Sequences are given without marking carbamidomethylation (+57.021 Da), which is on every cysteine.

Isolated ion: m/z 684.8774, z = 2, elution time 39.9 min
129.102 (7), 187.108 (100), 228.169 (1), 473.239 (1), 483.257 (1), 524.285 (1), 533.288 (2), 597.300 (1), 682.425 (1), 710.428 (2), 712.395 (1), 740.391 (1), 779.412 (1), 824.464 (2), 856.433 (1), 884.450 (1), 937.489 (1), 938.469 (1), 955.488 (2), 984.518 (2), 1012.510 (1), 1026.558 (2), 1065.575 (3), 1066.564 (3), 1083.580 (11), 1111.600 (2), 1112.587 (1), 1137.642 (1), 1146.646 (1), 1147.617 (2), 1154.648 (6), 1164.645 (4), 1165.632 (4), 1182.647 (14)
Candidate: VKASGPGLNTTGVPA
Probability: 0.90
Close rivals: none
Modifications: none; Elemental formula: C59H101N17O20; Monoisotopic mass: 1367.7409 Da; Precursor mass error: -0.5 ppm; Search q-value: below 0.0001; Organism: Homo sapiens; Stretches of unproven order: V1-K2, A3-N9, P14-A15
Annotation:
187.108: y2
1182.647: b13
1083.580: b12
1154.648: a13
1165.632: b13-NH3
1164.645: b13-H2O
1065.575: b12-H2O
824.464: b9
533.288: b12-H2O(2+)
1026.558: b11
483.257: internal PGLNT
228.169: b2

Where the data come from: The sample derives from Homo sapiens. Sample conditions: material: L-PRF conditioned medium; extract: conditioned medium, 3 kDa ultrafiltration. The protein sample was treated with trypsin for digestion. Fragmentation was carried out by HCD, with LTQ Orbitrap Elite as the instrument.